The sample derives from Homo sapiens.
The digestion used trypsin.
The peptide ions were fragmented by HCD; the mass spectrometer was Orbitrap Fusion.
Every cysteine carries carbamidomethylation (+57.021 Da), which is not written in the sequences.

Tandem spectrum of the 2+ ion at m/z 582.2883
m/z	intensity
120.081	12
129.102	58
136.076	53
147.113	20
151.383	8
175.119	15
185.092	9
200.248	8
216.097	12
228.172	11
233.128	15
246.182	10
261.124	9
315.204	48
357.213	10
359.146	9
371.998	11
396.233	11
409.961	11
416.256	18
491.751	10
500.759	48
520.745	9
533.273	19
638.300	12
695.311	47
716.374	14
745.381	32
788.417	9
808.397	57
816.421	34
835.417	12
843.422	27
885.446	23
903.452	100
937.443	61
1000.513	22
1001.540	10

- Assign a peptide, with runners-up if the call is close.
  YPSATNNTPAK, near certain

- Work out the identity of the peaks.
  903.452,y9
129.102,y1-H2O
136.076,imm. Y
500.759,y10 2+
315.204,y3
816.421,y8
745.381,y7
885.446,y9-H2O
1000.513,y10
147.113,y1
416.256,y4
233.128,a2
216.097,internal TN
491.751,y10-H2O 2+
261.124,b2
185.092,internal PS

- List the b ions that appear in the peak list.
  b2.

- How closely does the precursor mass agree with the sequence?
  The calculated value is m/z 582.2882, and the resulting error is +0.2 ppm.